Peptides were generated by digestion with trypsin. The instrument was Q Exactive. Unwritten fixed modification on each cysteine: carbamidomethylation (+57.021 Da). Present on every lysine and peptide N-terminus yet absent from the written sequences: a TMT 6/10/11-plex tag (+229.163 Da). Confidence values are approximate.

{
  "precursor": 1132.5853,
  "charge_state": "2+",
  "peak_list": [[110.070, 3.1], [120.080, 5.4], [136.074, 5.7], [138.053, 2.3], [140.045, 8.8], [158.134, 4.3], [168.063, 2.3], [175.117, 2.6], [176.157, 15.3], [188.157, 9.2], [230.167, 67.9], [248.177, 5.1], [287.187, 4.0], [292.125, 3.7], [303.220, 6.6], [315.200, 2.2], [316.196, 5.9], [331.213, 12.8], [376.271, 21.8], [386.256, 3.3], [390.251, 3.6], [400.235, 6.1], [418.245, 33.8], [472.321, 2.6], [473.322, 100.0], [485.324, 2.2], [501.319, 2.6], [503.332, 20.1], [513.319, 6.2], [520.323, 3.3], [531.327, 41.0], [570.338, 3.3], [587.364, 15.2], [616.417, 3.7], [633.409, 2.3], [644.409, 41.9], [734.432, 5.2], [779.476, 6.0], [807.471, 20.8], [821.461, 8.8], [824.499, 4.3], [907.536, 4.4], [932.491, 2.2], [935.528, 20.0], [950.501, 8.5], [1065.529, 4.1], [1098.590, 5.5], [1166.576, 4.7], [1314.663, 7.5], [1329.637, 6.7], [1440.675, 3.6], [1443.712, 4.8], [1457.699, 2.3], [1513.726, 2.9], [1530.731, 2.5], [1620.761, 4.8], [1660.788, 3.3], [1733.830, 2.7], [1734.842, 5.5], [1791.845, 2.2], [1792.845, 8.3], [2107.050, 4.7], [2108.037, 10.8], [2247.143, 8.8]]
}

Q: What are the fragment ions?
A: 376.271 -> y1 | 473.322 -> y2 | 587.364 -> y3 | 734.432 -> y4 | 821.461 -> y5 | 950.501 -> y6 | 1065.529 -> y7 | 1166.576 -> y8 | 1329.637 -> y9 | 1457.699 -> y10 | 1620.761 -> y11 | 1733.830 -> y12 | 331.213 -> b1 | 418.245 -> b2 | 531.327 -> b3 | 644.409 -> b4 | 807.471 -> b5 | 935.528 -> b6 | 1098.590 -> b7 | 1314.663 -> b9 | 1443.712 -> b10 | 1530.731 -> b11 | 1791.845 -> b13 | 570.338 -> y3-NH3 | 932.491 -> y6-H2O | 1440.675 -> y10-NH3 | 400.235 -> b2-H2O | 513.319 -> b3-H2O | 1660.788 -> b12-NH3 | 303.220 -> a1 | 390.251 -> a2 | 503.332 -> a3 | 616.417 -> a4 | 779.476 -> a5 | 907.536 -> a6 | 292.125 -> internal-YQ | 120.080 -> immonium F | 136.074 -> immonium Y | 230.167 -> whole tag | 1734.842 -> y12 iso1

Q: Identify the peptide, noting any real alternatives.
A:
1. TSILYQYTDESFNPK (0.99)

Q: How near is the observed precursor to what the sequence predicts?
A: The calculated m/z equals 1132.5962; accordingly, the error equals -9.6 ppm.

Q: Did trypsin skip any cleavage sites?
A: Zero missed sites.

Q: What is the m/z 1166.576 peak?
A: m/z 1166.576 is y8: the last 8 residues (TDESFNPK), charge 1+.